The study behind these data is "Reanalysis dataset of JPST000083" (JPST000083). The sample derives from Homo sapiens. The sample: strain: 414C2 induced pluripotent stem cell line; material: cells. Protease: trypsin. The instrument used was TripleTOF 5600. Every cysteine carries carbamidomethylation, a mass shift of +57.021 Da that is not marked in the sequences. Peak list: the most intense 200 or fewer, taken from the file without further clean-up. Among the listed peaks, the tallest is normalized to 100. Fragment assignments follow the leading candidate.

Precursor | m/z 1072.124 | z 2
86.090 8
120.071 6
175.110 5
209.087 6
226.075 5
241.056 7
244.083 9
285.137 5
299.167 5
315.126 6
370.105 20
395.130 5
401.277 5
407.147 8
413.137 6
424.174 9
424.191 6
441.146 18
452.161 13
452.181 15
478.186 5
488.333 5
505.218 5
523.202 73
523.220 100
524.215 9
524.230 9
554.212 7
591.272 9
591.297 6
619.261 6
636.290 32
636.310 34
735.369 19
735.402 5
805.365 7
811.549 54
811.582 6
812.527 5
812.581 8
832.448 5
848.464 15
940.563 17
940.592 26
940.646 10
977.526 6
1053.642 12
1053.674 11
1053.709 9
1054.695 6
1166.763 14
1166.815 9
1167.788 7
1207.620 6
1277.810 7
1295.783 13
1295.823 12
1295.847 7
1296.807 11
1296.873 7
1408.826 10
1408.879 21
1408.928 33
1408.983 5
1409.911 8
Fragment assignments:
- y7, 811.549
- y8 +E, 940.592
- y9 +L, 1053.674
- y10 +L, 1166.763
- y11 +E, 1295.783
- y12 +L, 1408.879
- b4, 452.181
- b5 +A, 523.220
- b6 +L, 636.290
- b7 +V, 735.369
- b8 +L, 848.464
- y11-H2O, 1277.810
First choice: [Gln->pyro-Glu]-QPENALVLELLEPLLSIIR (99%)
Mods: cyclisation to pyroglutamate on the N-terminus | Calculated mass: 2142.2300 Da | Explained intensity: 38% | Cleavages seen: 9 of 18 | Protein match: Myb-binding protein 1A (MYBBP1A, Q9BQG0) | Stretches of unproven order: Q1-N4, P13-R19